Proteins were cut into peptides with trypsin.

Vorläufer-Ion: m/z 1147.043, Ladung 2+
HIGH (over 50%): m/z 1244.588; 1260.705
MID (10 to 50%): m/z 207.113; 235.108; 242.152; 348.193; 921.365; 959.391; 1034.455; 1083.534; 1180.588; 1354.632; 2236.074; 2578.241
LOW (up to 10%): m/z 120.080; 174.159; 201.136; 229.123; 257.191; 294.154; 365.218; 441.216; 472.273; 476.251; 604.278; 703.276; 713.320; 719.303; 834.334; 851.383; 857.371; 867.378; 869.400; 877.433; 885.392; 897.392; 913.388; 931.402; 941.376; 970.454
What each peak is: imm F (120.080), y2 (294.154), int SFL (348.193), y3 (441.216), int SFLQ (476.251), y4 (604.278), y5 (719.303), y6 (834.334), y7-CH4SO (857.371), y7 (921.365), y8-CH4SO (970.454), y8 (1034.455), y9-CH4SO (1083.534), y10-CH4SO (1180.588), y10 (1244.588), y11-H2O (1354.632), y18 (2236.074)
ID: GDWSKSFLQPLLSDDYFM(+15.99)K, probability 99%
Modified residues: oxidation on M18
Molecular formula: C106H153N23O32S
Calculated monoisotopic mass: 2292.0773 Da
Share of listed intensity explained: 52%
Cleavages seen: 9 of 18
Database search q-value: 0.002
Precursor neutral mass: 2292.071 Da